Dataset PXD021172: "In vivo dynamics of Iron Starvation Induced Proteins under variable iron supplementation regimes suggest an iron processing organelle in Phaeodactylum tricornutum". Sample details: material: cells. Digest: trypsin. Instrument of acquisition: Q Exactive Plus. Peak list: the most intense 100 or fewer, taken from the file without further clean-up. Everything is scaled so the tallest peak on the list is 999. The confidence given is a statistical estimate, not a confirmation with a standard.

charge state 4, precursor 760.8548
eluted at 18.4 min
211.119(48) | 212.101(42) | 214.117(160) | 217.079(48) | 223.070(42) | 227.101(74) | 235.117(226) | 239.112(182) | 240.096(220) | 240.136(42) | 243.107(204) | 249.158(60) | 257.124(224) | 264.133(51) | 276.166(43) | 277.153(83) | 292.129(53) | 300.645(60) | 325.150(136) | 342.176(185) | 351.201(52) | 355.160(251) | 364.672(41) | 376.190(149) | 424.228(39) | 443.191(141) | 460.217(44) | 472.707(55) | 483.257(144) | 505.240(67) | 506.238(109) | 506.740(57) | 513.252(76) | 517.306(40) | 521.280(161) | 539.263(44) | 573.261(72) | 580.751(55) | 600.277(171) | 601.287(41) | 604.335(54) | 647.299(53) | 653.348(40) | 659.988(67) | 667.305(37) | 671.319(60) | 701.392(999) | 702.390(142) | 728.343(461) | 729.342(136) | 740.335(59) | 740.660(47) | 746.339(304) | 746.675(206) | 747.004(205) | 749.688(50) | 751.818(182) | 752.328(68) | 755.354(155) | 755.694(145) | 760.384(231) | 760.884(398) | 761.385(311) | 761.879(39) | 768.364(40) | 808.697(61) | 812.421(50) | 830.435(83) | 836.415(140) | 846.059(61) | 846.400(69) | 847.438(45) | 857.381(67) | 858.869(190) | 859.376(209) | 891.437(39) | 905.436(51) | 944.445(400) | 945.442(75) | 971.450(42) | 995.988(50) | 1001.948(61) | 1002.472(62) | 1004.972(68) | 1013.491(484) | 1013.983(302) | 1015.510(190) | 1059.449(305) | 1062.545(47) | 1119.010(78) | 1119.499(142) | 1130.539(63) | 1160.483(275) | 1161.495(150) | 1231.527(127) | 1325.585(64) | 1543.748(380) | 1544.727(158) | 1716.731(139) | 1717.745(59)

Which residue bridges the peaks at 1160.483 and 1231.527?
The separation is 71.044, consistent with alanine (A) at residue mass 71.037.

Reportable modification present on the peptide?
No, none to report.

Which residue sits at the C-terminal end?
Arginine, i.e. R.

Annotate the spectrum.
376.190 (y3+ +SNR); 513.252 (y4+ +H); 257.124 (y4++); 600.277 (y5+ +S); 300.645 (y5++); 671.319 (y6+ +A); 728.343 (y7+ +G); 364.672 (y7++); 857.381 (y8+ +E); 472.707 (y9++ +S); 1059.449 (y10+ +D); 1160.483 (y11+ +T); 580.751 (y11++); 1231.527 (y12+ +A); 1716.731 (y17+); 858.869 (y17++); 1001.948 (y20++ +SAK); 1119.010 (y22++ +PH); 746.339 (y22+++); 846.059 (y25+++ +LAD); 214.117 (b2+ +VN); 342.176 (b3+ +Q); 505.240 (b4+ +Y); 905.436 (b17++); 292.129 (y5-NH3++); 325.150 (b3-NH3+); 424.228 (int(HSAK)); 521.280 (int(PHSAK)); 601.287 (y5+ iso1); 729.342 (y7+ iso1); 746.675 (y22+++ iso1); 747.004 (y22+++ iso2); 846.400 (y25+++ iso1); 859.376 (y17++ iso1); 1161.495 (y11+ iso1); 1717.745 (y17+ iso1)

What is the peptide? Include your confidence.
1) VNQYLADPHSAKPASETATDSEGASHSNR (confident)
Likely also present: QQPEQKPTSQDANEPSLQTR [z=3] - 276.166 (y2+); 517.306 (y4+); 604.335 (y5+); 701.392 (y6+); 830.435 (y7+); 836.415 (b7+); 1015.510 (y9+); 1130.539 (y10+)